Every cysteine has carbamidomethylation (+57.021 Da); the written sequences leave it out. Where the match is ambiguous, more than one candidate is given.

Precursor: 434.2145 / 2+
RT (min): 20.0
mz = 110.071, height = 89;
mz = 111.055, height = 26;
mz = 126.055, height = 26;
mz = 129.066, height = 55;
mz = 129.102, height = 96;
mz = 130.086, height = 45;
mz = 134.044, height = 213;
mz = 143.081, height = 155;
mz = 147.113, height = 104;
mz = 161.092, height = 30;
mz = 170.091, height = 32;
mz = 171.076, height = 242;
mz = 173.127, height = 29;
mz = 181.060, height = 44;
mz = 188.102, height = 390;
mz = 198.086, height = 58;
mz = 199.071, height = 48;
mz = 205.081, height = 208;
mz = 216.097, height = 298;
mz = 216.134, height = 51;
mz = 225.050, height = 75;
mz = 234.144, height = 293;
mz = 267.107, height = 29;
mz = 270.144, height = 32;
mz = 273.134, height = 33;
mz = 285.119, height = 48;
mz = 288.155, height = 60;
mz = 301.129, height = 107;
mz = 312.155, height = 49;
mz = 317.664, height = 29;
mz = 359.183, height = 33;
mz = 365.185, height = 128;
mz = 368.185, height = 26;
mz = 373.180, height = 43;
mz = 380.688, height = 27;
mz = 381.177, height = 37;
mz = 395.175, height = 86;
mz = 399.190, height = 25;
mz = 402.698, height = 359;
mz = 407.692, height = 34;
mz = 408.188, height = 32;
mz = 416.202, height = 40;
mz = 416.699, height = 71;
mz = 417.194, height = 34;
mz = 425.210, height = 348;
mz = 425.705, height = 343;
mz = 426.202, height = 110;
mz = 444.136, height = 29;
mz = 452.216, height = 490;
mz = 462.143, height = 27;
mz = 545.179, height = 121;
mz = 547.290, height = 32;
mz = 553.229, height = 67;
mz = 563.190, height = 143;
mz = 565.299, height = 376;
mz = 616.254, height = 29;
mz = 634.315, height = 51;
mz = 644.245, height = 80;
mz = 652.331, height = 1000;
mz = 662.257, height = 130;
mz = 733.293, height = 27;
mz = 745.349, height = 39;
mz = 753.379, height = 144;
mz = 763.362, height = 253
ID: NTSLSMSK - 99%
Mods: none
Elemental formula: C34H62N10O14S
Theoretical neutral mass: 866.4168 Da
Error: -2.7 ppm
Backbone bonds with an ion: 7 of 7
Measured neutral mass: 866.414 Da
Residues whose order the peaks leave open: none
Labelled peaks: 147.113 y1, 234.144 y2, 365.185 y3, 452.216 y4, 565.299 y5, 652.331 y6, 753.379 y7, 216.097 b2, 129.102 y1-H2O, 130.086 y1-NH3, 216.134 y2-H2O, 547.290 y5-H2O, 634.315 y6-H2O, 317.664 y6-H2O++, 368.185 y7-H2O++, 198.086 b2-H2O, 199.071 b2-NH3, 285.119 b3-H2O, 399.190 b4-NH3, 188.102 a2, 425.210 prec-H2O++, 425.705 prec-NH3++, 270.144 SLS-H2O internal, 288.155 SLS internal

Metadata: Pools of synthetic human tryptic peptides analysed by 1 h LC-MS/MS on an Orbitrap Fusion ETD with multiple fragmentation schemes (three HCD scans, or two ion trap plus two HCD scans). Sample conditions: run type: standard. Method used for fragmentation: HCD. Origin: chemical peptide synthesis.